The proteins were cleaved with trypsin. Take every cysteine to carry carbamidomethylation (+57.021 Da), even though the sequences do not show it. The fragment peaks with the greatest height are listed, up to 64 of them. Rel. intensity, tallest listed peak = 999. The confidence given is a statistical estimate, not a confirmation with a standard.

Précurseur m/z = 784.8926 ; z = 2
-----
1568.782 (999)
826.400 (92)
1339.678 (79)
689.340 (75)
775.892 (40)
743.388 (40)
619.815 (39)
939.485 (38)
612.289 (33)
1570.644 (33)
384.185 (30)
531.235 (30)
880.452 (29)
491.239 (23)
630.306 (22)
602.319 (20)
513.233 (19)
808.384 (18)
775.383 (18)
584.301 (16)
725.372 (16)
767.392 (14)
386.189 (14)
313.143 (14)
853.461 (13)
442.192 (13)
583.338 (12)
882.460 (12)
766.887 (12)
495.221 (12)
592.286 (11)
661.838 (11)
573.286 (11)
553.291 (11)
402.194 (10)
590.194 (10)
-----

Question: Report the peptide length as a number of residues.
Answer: The peptide has 15 residues.

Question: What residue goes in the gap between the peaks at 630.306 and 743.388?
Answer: Subtraction gives 113.082, which matches the residue mass of leucine or isoleucine (L/I) (113.084).

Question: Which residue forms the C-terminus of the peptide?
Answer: K, lysine.

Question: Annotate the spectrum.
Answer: 491.24 y(4), 592.29 y(5), 689.34 y(6), 826.40 y(7), 939.49 y(8), 584.30 y(10)(2+), 619.82 y(11)(2+), 1339.68 y(12), 402.19 b(5), 531.24 b(6), 630.31 b(7), 743.39 b(8), 880.45 b(9), 808.38 y(7)-H2O, 661.84 y(12)-NH3(2+), 313.14 b(4)-H2O, 384.19 b(5)-H2O, 513.23 b(6)-H2O, 612.29 b(7)-H2O, 725.37 b(8)-H2O, 775.89 prec-H2O(2+), 1568.78 prec

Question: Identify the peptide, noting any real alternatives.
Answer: GTATAEVLHPTSQEK [99%]

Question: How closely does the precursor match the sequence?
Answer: Calculated m/z: 784.8994; error: -8.6 ppm.